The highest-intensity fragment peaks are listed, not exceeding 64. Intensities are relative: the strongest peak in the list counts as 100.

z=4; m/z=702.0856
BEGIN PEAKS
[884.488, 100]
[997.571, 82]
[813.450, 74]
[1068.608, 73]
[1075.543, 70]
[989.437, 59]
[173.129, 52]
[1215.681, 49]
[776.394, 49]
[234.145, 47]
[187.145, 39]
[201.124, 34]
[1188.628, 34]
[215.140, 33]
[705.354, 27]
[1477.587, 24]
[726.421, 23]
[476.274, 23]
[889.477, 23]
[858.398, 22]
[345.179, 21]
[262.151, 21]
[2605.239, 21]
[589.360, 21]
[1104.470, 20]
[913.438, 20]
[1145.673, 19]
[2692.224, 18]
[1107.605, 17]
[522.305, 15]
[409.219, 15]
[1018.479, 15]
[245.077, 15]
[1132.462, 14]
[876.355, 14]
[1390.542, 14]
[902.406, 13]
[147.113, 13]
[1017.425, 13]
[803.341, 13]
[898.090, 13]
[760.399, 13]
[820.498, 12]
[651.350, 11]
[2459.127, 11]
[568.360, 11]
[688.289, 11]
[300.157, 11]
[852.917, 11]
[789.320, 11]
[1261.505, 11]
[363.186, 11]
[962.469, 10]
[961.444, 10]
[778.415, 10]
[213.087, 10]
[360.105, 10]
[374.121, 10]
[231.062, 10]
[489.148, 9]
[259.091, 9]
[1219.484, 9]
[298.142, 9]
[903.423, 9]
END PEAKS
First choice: LSDVDRDGMLDDEEFALASHLIESK (confident, 99%)
Modifications: none; Backbone bonds with an ion: 15 of 24; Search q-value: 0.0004; Measured neutral mass: 2804.313 Da; Order not fixed by the main ion series: D3-G8, L10-E14
Matched peaks:
m/z 147.113: y1
m/z 234.145: y2
m/z 363.186: y3
m/z 476.274: y4
m/z 589.360: y5
m/z 726.421: y6
m/z 813.450: y7
m/z 884.488: y8
m/z 997.571: y9
m/z 1068.608: y10
m/z 1215.681: y11
m/z 2605.239: y23
m/z 2692.224: y24
m/z 898.090: y24³⁺
m/z 201.124: b2
m/z 858.398: b8
m/z 989.437: b9
m/z 961.444: b17²⁺
m/z 345.179: y3-H2O
m/z 298.142: b3-H2O
m/z 173.129: a2
m/z 231.062: internal DD
m/z 245.077: internal DE
m/z 259.091: internal EE
m/z 360.105: internal DDE
m/z 374.121: internal DEE
m/z 409.219: internal LASH
m/z 489.148: internal DDEE

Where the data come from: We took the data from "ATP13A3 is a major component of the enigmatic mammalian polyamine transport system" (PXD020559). The sample analysed here came from Cricetulus griseus. Sample conditions: strain: CHO cells; material: cells; extract: membrane fraction. Digestion was done with trypsin. Acquisition was done on Q Exactive HF. These are deconvoluted peaks, so an ion of higher charge, the precursor included, can appear at its 1+ m/z.